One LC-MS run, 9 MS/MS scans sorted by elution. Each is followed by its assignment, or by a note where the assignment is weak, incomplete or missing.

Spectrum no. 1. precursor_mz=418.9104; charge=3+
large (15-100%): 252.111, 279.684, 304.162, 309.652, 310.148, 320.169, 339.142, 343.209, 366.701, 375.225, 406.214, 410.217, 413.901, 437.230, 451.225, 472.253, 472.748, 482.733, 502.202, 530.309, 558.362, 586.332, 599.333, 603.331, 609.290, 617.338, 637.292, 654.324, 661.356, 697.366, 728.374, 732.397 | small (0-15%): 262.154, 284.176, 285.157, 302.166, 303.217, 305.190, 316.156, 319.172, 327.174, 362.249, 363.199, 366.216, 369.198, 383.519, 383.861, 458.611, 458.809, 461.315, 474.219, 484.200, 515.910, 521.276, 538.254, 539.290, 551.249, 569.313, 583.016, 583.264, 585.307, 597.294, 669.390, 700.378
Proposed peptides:
1. SRVEPQPVSKK (prob. 0.99)
Modifications: none
Molecular formula: C54H95N17O17
Mass error: +0.1 ppm
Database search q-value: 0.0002
Stretches of unproven order: S1-V3, V8-K11
Peak identities: 279.684 (y5 2+) | 285.157 (b5 2+) | 343.209 (b3) | 461.315 (y4) | 472.253 (b4) | 558.362 (y5) | 569.313 (b5) | 669.390 (y6-NH3) | 697.366 (b6)

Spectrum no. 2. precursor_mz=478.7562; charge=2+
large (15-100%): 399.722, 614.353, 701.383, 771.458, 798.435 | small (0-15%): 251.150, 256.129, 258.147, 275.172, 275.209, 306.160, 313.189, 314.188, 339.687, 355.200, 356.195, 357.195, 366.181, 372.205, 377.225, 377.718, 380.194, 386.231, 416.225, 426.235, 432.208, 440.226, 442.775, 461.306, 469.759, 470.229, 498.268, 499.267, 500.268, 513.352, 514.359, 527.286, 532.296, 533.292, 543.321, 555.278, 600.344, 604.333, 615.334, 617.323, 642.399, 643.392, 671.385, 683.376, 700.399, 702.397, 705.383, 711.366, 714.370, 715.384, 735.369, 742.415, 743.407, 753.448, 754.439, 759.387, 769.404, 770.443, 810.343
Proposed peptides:
1. SAPSAGIEPK (prob. 0.90)
Modifications: none
Molecular formula: C41H69N11O15
Mass error: +0.4 ppm
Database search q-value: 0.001
Stretches of unproven order: S1-A2, A5-K10
Peak identities: 256.129 (b3) | 355.200 (y3-H2O) | 399.722 (y8 2+) | 426.235 (y9-H2O 2+) | 555.278 (int. PSAGIE) | 614.353 (y6) | 683.376 (y7-H2O) | 701.383 (y7) | 798.435 (y8)

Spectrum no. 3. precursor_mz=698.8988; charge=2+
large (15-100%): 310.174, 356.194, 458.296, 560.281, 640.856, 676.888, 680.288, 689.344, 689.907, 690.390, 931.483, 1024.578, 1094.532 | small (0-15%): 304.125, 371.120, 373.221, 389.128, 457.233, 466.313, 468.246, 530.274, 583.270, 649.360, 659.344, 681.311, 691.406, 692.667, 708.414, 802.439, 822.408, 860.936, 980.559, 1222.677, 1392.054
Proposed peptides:
1. VPLREISQTPTR (prob. 0.90)
Modifications: none
Molecular formula: C60H105N19O19
Mass error: -0.3 ppm
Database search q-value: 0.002
Stretches of unproven order: P2-R4, I6-T9, P10-T11
Peak identities: 356.194 (y3-NH3) | 373.221 (y3) | 466.313 (b4) | 640.856 (y11-NH3 2+) | 649.360 (y11 2+) | 690.390 (precursor-NH3 2+) | 691.406 (b6-NH3) | 802.439 (y7) | 931.483 (y8) | 1024.578 (b9) | 1222.677 (b11)

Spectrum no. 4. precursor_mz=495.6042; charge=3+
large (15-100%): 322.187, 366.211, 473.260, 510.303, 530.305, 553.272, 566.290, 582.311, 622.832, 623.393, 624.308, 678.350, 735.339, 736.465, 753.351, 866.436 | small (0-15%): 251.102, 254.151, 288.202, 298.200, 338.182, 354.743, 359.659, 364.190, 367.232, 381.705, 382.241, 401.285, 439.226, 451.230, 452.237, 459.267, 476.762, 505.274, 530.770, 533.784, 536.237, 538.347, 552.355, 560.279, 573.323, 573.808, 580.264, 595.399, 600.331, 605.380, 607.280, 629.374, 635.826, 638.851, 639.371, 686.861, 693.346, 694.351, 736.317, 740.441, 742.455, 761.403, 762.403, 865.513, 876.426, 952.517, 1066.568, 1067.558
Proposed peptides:
1. AHLPGGPDTTHLLR (prob. 0.90)
Modifications: none
Molecular formula: C65H105N21O19
Mass error: +0.8 ppm
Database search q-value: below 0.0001
Stretches of unproven order: A1-H2, P7-D8, L13-R14
Peak identities: 288.202 (y2) | 322.187 (b3) | 401.285 (y3) | 476.762 (y8 2+) | 505.274 (y9 2+) | 533.784 (y10 2+) | 538.347 (y4) | 582.311 (y11 2+) | 638.851 (y12 2+) | 740.441 (y6) | 952.517 (y8) | 1066.568 (y10)

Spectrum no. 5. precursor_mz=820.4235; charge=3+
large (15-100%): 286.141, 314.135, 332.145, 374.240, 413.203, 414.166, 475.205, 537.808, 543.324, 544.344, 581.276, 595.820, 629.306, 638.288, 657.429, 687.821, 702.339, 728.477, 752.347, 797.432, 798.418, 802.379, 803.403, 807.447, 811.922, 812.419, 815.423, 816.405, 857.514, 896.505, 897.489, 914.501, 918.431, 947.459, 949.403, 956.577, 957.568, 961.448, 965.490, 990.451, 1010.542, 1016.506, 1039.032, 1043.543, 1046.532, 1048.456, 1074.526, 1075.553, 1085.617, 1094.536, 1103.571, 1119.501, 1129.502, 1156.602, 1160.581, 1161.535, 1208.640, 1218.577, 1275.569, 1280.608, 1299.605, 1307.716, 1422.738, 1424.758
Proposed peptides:
1. VDAVEDKTSSENVEVEALGINLK (prob. 0.90)
Modifications: none
Molecular formula: C104H175N27O41
Mass error: +1.9 ppm
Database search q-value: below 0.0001
Stretches of unproven order: V1-A3, V4-E11, G19-I20, N21-K23
Peak identities: 286.141 (b3) | 374.240 (y3) | 543.324 (y10 2+) | 544.344 (y5) | 581.276 (b11 2+) | 638.288 (b12 2+) | 657.429 (y6) | 687.821 (b13 2+) | 728.477 (y7) | 752.347 (b14 2+) | 857.514 (y8) | 956.577 (y9) | 1085.617 (y10) | 1161.535 (b11) | 1275.569 (b12)

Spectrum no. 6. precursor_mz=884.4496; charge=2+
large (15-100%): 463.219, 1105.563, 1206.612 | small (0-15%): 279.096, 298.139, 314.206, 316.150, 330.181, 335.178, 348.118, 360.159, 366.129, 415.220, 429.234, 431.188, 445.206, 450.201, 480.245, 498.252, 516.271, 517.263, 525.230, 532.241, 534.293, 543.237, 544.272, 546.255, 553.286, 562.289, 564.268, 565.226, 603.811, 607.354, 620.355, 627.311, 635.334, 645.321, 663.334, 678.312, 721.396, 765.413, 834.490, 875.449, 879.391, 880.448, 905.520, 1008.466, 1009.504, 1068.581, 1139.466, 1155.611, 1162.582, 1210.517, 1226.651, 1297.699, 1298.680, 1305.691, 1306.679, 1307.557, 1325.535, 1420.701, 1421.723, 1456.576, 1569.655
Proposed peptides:
1. FSLDVTPGADSAGYIVR (prob. 0.90)
Modifications: none
Molecular formula: C79H122N20O26
Mass error: +0.4 ppm
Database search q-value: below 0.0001
Stretches of unproven order: F1-L3, P7-A9, S11-A12, G13-R17
Peak identities: 298.139 (int. SLD-H2O) | 316.150 (int. SLD) | 330.181 (b3-H2O) | 415.220 (int. SLDV) | 429.234 (int. LDVT) | 445.206 (b4-H2O) | 463.219 (b4) | 534.293 (a5) | 544.272 (b5-H2O) | 553.286 (y11 2+) | 562.289 (b5) | 603.811 (y12 2+) | 607.354 (y5) | 645.321 (b6-H2O) | 663.334 (b6) | 765.413 (y7) | 875.449 (precursor-H2O 2+) | 880.448 (y8) | 1105.563 (y11) | 1206.612 (y12) | 1305.691 (y13) | 1420.701 (y14)
Further peaks fit a co-eluting peptide: EVDQAASYALTGAVFAR, charge 2, m/z 884.95; its peaks: 543.237 (b5) | 620.355 (y6) | 721.396 (y7) | 905.520 (y9) | 1068.581 (y10) | 1155.611 (y11) | 1226.651 (y12)

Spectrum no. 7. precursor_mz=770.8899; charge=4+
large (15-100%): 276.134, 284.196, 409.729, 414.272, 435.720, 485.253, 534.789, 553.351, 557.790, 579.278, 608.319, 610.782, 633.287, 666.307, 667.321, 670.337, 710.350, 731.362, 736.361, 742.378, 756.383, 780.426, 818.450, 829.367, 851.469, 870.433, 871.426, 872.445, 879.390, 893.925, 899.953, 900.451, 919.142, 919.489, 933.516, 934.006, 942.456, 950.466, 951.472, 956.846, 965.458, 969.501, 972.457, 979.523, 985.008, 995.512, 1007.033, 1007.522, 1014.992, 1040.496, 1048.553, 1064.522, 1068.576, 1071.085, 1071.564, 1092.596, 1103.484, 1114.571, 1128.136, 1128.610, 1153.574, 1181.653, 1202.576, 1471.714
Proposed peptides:
1. ALRDEGVEVVLLNSNPATVMTDPEFAHR (prob. 0.90)
Modifications: none
Molecular formula: C133H214N38O44S
Mass error: -3.0 ppm
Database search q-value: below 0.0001
Stretches of unproven order: A1-E8, N13-N15, P16-T18, T21-D22, P23-R28
Peak identities: 435.720 (b8 2+) | 485.253 (b9 2+) | 534.789 (b10 2+) | 736.361 (y13 2+) | 756.383 (y6) | 870.433 (b8) | 893.925 (y16 2+) | 950.466 (y17 2+) | 951.472 (b9-H2O) | 969.501 (b9) | 972.457 (y8) | 1068.576 (b10) | 1103.484 (y9) | 1181.653 (b11) | 1202.576 (y10) | 1471.714 (y13)
Further peaks fit a co-eluting peptide: LAVVMGHSHC[+57.0215]GAIQATLDYLR, charge 3, m/z 771.39; its peaks: 284.196 (b3) | 780.426 (y6) | 851.469 (y7) | 979.523 (y8)

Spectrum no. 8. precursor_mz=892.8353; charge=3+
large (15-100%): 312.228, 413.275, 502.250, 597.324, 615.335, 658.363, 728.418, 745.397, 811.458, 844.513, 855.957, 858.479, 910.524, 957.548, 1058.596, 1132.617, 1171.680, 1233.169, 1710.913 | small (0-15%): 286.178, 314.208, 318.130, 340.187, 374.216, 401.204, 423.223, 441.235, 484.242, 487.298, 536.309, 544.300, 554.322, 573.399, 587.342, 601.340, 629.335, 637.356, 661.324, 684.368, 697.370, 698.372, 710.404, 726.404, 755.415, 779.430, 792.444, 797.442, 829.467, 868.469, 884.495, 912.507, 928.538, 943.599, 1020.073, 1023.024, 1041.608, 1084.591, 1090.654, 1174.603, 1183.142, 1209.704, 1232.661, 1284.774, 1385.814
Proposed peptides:
1. VLVTPELTIPGHDDVFVVGDLSLLK (prob. 0.90)
Modifications: none
Molecular formula: C124H202N28O37
Mass error: +2.1 ppm
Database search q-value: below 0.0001
Stretches of unproven order: V1-L2, P5-T8, P10-H12, D13-V15, V18-D20, L21-K25
Peak identities: 312.228 (b3) | 314.208 (int. LVT) | 340.187 (int. PEL) | 413.275 (b4) | 441.235 (int. TPEL) | 554.322 (int. PELTI) | 573.399 (y5) | 710.404 (y13 2+) | 728.418 (y7-NH3) | 844.513 (y8) | 855.957 (y16 2+) | 912.507 (y17 2+) | 943.599 (y9) | 1090.654 (y10) | 1132.617 (y21 2+) | 1174.603 (y22-NH3 2+) | 1183.142 (y22 2+) | 1232.661 (y23 2+) | 1233.169 (y23 2+ M+1) | 1710.913 (y16)
Further peaks fit a co-eluting peptide: AITDTLLTVLSGNLQAR, charge 2, m/z 893.50; its peaks: 286.178 (b3) | 374.216 (y3) | 401.204 (b4) | 487.298 (y4) | 502.250 (b5) | 601.340 (y5) | 615.335 (b6) | 658.363 (y6) | 745.397 (y7) | 829.467 (b8) | 858.479 (y8) | 928.538 (b9) | 957.548 (y9) | 1058.596 (y10) | 1171.680 (y11) | 1284.774 (y12) | 1385.814 (y13)

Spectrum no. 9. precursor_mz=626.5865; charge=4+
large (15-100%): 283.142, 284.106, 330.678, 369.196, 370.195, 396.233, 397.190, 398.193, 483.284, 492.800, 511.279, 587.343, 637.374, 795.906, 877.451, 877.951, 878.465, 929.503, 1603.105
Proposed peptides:
1. IQPGQIIYTYFHLAGVDPELTK (prob. 0.60)
2. something unlisted (prob. 0.40)
Peak identities: 283.142 (int. QPG) | 396.233 (b4) | 587.343 (y5) | 637.374 (b6) | 795.906 (y14 2+) | 877.451 (y15 2+) | 877.951 (y15 2+ M+1) | 929.503 (y9)

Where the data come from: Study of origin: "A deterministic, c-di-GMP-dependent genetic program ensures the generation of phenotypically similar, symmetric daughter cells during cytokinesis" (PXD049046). The sample under study is from Myxococcus xanthus. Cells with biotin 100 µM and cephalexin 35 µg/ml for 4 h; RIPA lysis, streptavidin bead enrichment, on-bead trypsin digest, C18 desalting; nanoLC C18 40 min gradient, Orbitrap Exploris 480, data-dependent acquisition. The sample: material: cells; treatment: biotin 100 µM and cephalexin 35 µg/ml; time: 4 h; medium: 1% CTT liquid medium; extract: streptavidin enrichment of biotinylated proteins, on-bead tryptic digest. Protease used: trypsin. Precursors were fragmented using HCD; instrument: Orbitrap Exploris 480.